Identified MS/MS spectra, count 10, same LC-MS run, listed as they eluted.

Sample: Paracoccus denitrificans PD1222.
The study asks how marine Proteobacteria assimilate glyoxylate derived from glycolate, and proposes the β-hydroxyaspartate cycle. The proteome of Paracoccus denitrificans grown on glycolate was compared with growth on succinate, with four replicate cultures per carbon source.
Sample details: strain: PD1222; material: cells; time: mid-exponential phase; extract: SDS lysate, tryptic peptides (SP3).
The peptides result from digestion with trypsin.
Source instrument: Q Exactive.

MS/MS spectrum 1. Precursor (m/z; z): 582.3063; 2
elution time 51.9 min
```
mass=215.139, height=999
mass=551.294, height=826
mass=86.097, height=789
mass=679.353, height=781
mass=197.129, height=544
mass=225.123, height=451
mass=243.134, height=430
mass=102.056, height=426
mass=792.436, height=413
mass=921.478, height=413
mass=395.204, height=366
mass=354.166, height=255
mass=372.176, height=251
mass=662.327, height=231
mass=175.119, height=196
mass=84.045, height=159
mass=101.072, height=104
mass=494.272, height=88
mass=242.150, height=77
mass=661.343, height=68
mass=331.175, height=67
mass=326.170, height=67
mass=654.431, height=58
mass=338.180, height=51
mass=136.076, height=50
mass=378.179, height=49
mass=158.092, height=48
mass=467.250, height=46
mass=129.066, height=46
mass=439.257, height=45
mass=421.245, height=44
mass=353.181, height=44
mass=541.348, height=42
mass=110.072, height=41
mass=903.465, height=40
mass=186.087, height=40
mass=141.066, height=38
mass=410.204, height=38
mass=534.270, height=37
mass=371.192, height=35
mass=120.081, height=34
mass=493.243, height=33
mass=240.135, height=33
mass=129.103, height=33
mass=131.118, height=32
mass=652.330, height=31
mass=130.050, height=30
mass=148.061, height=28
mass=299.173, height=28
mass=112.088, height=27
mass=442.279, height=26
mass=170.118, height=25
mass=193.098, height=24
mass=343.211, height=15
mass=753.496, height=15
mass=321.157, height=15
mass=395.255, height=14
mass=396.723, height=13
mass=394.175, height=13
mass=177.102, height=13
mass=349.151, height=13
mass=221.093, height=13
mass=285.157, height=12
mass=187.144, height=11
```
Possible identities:
1. ELEIQGVGYR [99%]
Chemical formula: C51H82N14O17; Share of listed intensity explained: 84%; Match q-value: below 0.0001; Observed mass: 1162.598 Da
Labelled peaks:
  84.045 Imm-E-H2O
  86.097 Imm-L/I
  101.072 Imm-Q
  102.056 a(1)
  112.088 Imm-R-NH3
  136.076 Imm-Y
  158.092 y(1)-NH3
  175.119 y(1)
  186.087 int. QG
  193.098 int. GY-CO
  215.139 a(2)
  221.093 int. GY
  225.123 b(2)-H2O
  242.150 int. IQ
  243.134 b(2)
  285.157 int. QGV
  299.173 int. IQG
  321.157 y(2)-NH3
  338.180 y(2)
  353.181 int. EIQ-H2O
  354.166 b(3)-H2O
  371.192 int. EIQ
  372.176 b(3)
  378.179 y(3)-NH3
  395.204 y(3)
  396.723 y(7)++
  467.250 b(4)-H2O
  494.272 y(4)
  534.270 y(5)-NH3
  551.294 y(5)
  652.330 b(6)-H2O
  662.327 y(6)-NH3
  679.353 y(6)
  792.436 y(7)
  903.465 y(8)-H2O
  921.478 y(8)

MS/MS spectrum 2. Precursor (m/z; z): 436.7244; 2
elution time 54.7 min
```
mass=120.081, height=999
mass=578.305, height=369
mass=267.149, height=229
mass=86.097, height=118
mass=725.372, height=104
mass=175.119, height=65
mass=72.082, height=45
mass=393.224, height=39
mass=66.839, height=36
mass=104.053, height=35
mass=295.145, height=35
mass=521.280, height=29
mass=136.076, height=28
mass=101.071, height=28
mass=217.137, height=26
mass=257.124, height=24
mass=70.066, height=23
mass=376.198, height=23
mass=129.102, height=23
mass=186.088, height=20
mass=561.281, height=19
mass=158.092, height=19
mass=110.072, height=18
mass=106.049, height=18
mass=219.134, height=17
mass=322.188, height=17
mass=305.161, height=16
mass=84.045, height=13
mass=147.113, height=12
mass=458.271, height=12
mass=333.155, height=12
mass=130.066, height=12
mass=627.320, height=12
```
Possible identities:
1. FFGQAFR [99%]
Chemical formula: C43H57N11O9; Share of listed intensity explained: 83%; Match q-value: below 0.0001; Observed mass: 871.434 Da
Labelled peaks:
  84.045 Imm-Q-NH3
  101.071 Imm-Q
  120.081 Imm-F
  158.092 y(1)-NH3
  175.119 y(1)
  186.088 int. GQ
  257.124 int. GQA
  267.149 a(2)
  295.145 b(2)
  305.161 y(2)-NH3
  322.188 y(2)
  333.155 int. FGQ
  376.198 y(3)-NH3
  393.224 y(3)
  521.280 y(4)
  561.281 y(5)-NH3
  578.305 y(5)
  725.372 y(6)

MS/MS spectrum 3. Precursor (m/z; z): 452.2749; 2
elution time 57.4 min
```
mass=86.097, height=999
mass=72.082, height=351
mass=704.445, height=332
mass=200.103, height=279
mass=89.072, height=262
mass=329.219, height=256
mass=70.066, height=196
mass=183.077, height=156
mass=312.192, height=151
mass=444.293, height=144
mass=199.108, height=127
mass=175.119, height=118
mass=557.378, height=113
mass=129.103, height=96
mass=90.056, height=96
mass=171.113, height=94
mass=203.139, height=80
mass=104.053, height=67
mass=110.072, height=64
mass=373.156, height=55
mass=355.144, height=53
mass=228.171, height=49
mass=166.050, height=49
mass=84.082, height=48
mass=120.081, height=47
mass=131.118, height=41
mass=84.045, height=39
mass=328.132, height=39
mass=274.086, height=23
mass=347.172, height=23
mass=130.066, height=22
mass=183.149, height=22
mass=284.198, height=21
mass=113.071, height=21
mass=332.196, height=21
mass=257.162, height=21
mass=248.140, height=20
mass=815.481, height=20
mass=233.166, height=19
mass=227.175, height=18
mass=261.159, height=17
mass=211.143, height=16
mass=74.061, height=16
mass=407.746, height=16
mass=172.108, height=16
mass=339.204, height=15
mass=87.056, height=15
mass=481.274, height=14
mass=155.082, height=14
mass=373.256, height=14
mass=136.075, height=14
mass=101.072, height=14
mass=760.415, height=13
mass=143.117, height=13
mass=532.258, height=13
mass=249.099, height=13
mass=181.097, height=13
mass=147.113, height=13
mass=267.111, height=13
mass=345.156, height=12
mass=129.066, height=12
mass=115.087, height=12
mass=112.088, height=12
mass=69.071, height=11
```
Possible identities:
1. AQFLAVVR [99%]
Chemical formula: C42H70N12O10; Share of listed intensity explained: 58%; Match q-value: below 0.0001; Observed mass: 902.535 Da
Labelled peaks:
  72.082 Imm-V
  84.045 Imm-Q-NH3
  86.097 Imm-L/I
  101.072 Imm-Q
  112.088 Imm-R-NH3
  120.081 Imm-F
  143.117 int. AV-CO
  171.113 int. AV
  172.108 a(2)
  175.119 y(1)
  183.077 b(2)-NH3
  200.103 b(2)
  233.166 int. FL-CO
  257.162 y(2)-NH3
  261.159 int. FL
  284.198 int. LAV
  332.196 int. FLA
  347.172 b(3)
  373.256 y(3)
  444.293 y(4)
  557.378 y(5)
  704.445 y(6)
  815.481 y(7)-NH3

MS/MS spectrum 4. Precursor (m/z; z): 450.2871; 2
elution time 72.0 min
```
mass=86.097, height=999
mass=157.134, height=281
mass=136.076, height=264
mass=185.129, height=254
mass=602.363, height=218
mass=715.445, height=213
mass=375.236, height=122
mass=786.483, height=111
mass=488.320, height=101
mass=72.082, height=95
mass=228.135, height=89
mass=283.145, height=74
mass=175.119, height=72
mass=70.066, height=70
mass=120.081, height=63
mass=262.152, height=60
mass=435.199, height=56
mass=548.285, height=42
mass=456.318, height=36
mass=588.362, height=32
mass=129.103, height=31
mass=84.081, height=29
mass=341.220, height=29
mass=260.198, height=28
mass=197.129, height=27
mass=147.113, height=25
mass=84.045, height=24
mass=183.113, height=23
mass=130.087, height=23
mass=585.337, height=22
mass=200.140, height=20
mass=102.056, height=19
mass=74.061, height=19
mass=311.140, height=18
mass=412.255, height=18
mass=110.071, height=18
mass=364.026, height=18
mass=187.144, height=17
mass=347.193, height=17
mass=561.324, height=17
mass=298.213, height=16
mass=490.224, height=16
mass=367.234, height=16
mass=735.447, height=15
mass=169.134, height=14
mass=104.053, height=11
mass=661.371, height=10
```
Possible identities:
1. LALNILSR [99%]
Chemical formula: C40H74N12O11; Share of listed intensity explained: 69%; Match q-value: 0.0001; Observed mass: 898.560 Da
Labelled peaks:
  86.097 Imm-L/I
  157.134 a(2)
  175.119 y(1)
  185.129 b(2)
  200.140 int. LN-CO
  228.135 int. LN
  262.152 y(2)
  298.213 b(3)
  341.220 int. LNI
  375.236 y(3)
  412.255 b(4)
  488.320 y(4)
  585.337 y(5)-NH3
  602.363 y(5)
  715.445 y(6)
  786.483 y(7)
Looks chimeric with: RYDLLETLAEK, charge 3, m/z 450.91; its peaks: y(1) 147.113, y(3) 347.193, b(3) 435.199, b(4) 548.285, y(5) 561.324, b(5) 661.371

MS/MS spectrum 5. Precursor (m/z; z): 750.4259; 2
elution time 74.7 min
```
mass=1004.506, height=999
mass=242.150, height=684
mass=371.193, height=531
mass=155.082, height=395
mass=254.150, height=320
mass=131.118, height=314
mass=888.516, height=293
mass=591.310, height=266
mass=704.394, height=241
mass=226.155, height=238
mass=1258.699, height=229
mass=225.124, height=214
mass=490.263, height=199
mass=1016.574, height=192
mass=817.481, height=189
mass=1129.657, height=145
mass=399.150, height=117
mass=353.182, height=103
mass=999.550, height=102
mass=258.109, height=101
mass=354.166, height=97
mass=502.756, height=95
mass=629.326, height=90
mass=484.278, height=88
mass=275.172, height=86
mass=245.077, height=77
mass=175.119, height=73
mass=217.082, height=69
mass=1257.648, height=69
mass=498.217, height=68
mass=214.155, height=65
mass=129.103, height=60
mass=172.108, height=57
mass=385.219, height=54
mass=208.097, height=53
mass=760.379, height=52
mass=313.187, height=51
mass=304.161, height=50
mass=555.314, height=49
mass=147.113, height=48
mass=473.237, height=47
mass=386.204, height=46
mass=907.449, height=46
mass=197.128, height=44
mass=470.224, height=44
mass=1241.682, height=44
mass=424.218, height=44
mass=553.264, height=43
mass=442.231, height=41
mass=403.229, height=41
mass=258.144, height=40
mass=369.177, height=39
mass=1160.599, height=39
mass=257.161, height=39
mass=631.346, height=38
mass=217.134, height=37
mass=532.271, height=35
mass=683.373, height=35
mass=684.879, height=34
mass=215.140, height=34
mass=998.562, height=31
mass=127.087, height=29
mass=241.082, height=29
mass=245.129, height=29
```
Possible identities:
1. LQELQALLTSQQK [99%]
Chemical formula: C65H114N18O22; Share of listed intensity explained: 55%; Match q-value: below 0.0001; Observed mass: 1498.837 Da
Labelled peaks:
  129.103 y(1)-H2O
  147.113 y(1)
  197.128 int. LT-H2O
  214.155 a(2)
  215.140 int. LT
  225.124 b(2)-NH3
  242.150 b(2)
  257.161 y(2)-H2O
  258.109 int. QE
  258.144 y(2)-NH3
  275.172 y(2)
  313.187 int. LQA
  353.182 b(3)-H2O
  354.166 b(3)-NH3
  371.193 b(3)
  385.219 y(3)-H2O
  386.204 y(3)-NH3
  403.229 y(3)
  442.231 int. ELQA
  473.237 y(4)-NH3
  484.278 b(4)
  490.263 y(4)
  591.310 y(5)
  683.373 b(6)
  684.879 y(12)-H2O++
  704.394 y(6)
  817.481 y(7)
  888.516 y(8)
  998.562 y(9)-H2O
  999.550 y(9)-NH3
  1016.574 y(9)
  1129.657 y(10)
  1241.682 y(11)-NH3
  1258.699 y(11)
Looks chimeric with: DEPGVPFEVVEER, charge 2, m/z 751.36; its peaks: y(1) 175.119, b(2) 245.077, y(2) 304.161, b(4) 399.150, b(5) 498.217, y(4) 532.271, y(5) 631.346, y(6) 760.379, y(7) 907.449, y(8) 1004.506, y(10) 1160.599, y(11) 1257.648

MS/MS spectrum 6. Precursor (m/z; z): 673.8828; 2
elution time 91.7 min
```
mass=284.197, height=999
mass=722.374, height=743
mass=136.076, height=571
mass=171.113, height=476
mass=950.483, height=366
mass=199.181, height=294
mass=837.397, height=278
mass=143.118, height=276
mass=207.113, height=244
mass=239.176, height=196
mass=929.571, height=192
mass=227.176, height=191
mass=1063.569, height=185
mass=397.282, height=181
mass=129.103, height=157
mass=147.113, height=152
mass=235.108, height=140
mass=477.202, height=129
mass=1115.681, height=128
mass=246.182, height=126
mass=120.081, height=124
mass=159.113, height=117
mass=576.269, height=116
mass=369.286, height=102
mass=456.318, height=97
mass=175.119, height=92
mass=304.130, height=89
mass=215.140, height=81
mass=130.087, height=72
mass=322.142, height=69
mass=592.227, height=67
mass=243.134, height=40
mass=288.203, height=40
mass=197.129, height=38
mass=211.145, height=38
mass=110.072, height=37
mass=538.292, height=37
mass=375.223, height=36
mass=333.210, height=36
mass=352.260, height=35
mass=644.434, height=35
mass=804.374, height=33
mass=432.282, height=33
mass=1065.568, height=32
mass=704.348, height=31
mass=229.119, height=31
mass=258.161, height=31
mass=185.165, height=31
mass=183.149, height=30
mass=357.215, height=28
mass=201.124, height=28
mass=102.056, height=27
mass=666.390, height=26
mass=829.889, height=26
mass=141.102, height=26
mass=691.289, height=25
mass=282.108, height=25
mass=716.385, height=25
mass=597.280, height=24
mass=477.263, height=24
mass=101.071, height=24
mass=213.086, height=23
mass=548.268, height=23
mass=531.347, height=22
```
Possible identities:
1. GLLLIDPSYEVK [99%]
Chemical formula: C63H103N13O19; Share of listed intensity explained: 70%; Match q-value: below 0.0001; Observed mass: 1345.751 Da
Labelled peaks:
  102.056 Imm-E
  129.103 y(1)-H2O
  130.087 y(1)-NH3
  136.076 Imm-Y
  143.118 a(2)
  147.113 y(1)
  171.113 b(2)
  199.181 int. LL-CO
  201.124 int. ID-CO
  213.086 int. DP
  227.176 int. LL
  229.119 int. ID
  246.182 y(2)
  284.197 b(3)
  357.215 y(3)-H2O
  369.286 a(4)
  375.223 y(3)
  397.282 b(4)
  477.202 int. PSYE
  538.292 y(4)
  576.269 int. PSYEV
  722.374 y(6)
  837.397 y(7)
  950.483 y(8)
  1063.569 y(9)

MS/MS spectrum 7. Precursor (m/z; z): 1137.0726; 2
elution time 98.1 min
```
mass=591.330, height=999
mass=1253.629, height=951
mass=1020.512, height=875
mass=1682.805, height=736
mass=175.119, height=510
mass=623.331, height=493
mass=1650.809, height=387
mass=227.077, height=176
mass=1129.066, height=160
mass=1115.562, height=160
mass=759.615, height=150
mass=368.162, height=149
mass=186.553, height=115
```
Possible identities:
1. GYFVRPTVFADVTNDMTIAR [90%]
Chemical formula: C102H157N27O30S; Share of listed intensity explained: 87%; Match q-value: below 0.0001; Observed mass: 2272.131 Da
Labelled peaks:
  175.119 y(1)
  368.162 b(3)
  591.330 y(5)
  623.331 b(5)
  1020.512 y(9)
  1253.629 b(11)
  1650.809 y(15)
  1682.805 b(15)

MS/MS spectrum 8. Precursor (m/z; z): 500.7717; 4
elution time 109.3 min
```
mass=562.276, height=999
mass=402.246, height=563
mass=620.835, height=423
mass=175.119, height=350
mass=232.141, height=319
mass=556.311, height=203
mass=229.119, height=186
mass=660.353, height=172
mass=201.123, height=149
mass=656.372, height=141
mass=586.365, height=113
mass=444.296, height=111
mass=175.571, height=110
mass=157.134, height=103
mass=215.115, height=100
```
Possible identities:
1. KYDILLHIDEVVC[Carbamidomethyl]GLGR [90%]
Chemical formula: C89H146N24O26S; Share of listed intensity explained: 81%; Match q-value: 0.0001; Observed mass: 1999.058 Da
Labelled peaks:
  175.119 y(1)
  201.123 int. DI-CO
  215.115 y(2)-NH3
  229.119 int. DI
  232.141 y(2)
  402.246 y(4)
  556.311 b(9)++
  562.276 y(5)
  620.835 b(10)++

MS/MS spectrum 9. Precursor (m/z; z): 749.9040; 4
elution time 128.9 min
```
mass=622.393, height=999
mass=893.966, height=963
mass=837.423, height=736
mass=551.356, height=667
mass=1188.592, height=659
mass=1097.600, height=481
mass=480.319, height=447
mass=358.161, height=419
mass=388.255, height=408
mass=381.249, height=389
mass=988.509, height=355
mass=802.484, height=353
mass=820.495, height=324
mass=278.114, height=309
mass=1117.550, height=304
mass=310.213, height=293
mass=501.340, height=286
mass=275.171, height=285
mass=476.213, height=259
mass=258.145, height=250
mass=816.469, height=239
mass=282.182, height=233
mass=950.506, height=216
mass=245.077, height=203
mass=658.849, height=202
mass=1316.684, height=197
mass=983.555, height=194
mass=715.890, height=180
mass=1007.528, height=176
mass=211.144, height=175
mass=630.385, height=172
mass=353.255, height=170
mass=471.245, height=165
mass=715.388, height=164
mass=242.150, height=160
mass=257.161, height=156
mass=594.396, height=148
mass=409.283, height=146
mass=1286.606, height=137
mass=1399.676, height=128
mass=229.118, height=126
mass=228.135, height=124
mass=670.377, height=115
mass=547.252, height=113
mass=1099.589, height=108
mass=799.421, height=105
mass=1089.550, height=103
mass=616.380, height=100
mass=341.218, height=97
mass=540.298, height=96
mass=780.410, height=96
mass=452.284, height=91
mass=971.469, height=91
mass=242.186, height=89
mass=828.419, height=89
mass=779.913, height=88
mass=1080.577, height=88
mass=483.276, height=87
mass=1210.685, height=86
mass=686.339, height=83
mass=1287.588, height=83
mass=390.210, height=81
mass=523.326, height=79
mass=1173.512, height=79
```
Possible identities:
1. APLVVAAPTYNIIDELKAEGDWEILQK [98%]
Chemical formula: C138H218N32O42; Share of listed intensity explained: 89%; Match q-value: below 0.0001; Observed mass: 2995.587 Da
Labelled peaks:
  211.144 int. PL
  228.135 int. NI
  229.118 int. ID
  242.150 int. LQ
  242.186 int. LK
  245.077 int. DE
  257.161 y(2)-H2O
  258.145 y(2)-NH3
  275.171 y(2)
  278.114 int. YN
  282.182 b(3)
  310.213 int. PLV
  341.218 int. NII
  353.255 a(4)
  358.161 int. IDE
  381.249 b(4)
  388.255 y(3)
  409.283 int. PLVV
  471.245 int. IIDE
  476.213 int. PTYN
  480.319 b(5)
  501.340 y(4)
  551.356 b(6)
  594.396 a(7)
  622.393 b(7)
  630.385 y(5)
  658.849 y(11)++
  715.388 y(12)++
  715.890 y(12)++ M+1
  779.913 y(13)++
  780.410 y(13)++ M+1
  802.484 b(9)-H2O
  816.469 y(6)
  820.495 b(9)
  828.419 y(14)-H2O++
  837.423 y(14)++
  893.966 y(15)++
  950.506 y(16)++
  983.555 b(10)
  988.509 y(8)
  1007.528 y(17)++
  1080.577 b(11)-NH3
  1097.600 b(11)
  1117.550 y(9)
  1188.592 y(10)
  1210.685 b(12)
  1316.684 y(11)

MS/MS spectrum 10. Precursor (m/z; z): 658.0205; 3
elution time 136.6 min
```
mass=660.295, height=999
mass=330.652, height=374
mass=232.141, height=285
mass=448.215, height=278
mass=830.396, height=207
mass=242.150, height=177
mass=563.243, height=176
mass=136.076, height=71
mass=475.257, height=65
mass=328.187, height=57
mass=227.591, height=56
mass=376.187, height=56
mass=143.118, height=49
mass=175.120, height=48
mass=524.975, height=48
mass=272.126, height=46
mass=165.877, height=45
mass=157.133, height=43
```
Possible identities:
1. GAIFDLVVLDVGLPDTDGR [90%]
Chemical formula: C88H142N22O29; Share of listed intensity explained: 90%; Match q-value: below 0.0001; Observed mass: 1971.040 Da
Labelled peaks:
  175.120 y(1)
  232.141 y(2)
  242.150 b(3)
  272.126 int. DVG
  328.187 int. DLV
  330.652 y(6)++
  376.187 int. IFD
  448.215 y(4)
  475.257 int. FDLV
  563.243 y(5)
  660.295 y(6)
  830.396 y(8)